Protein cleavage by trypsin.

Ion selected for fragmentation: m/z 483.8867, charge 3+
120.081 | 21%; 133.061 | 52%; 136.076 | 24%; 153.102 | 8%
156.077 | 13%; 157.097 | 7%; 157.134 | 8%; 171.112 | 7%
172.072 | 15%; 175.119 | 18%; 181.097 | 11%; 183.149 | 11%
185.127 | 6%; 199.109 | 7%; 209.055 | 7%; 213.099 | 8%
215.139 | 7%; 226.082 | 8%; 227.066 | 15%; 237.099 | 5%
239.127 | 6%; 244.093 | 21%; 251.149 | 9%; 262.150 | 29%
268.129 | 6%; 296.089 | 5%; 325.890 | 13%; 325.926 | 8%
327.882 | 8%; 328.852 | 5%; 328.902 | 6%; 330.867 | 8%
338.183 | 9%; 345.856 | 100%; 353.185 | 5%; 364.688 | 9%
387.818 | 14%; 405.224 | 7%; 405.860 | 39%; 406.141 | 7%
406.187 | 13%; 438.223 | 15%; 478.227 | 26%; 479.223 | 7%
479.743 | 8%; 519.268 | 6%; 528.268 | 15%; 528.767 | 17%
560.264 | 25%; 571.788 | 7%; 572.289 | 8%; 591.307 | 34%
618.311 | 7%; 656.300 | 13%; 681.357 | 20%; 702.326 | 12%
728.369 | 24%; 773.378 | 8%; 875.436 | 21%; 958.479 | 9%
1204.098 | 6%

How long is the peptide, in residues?
Residue count: 12.

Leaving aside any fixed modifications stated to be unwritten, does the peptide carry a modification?
Yes, it has oxidation on M5.

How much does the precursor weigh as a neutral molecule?
M = (m/z − 1.00728) × 3 = 1448.638 Da.

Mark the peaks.
175.119: y1 +R | 262.150: y2 +S | 478.227: y4 +SE | 591.307: y5 +L | 728.369: y6 +H | 364.688: y6++ | 875.436: y7 +F | 438.223: y7++ | 560.264: y9++ +PM(ox) | 244.093: b2 +DQ | 958.479: y8-CH4SO | 528.268: y9-CH4SO++ | 226.082: b2-H2O | 227.066: b2-NH3 | 338.183: int. HLS | 120.081: immonium F | 528.767: y9-CH4SO++ M+1

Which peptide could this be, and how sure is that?
DQSPM(ox)FHLSESR, probability 0.99

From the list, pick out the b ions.
b2.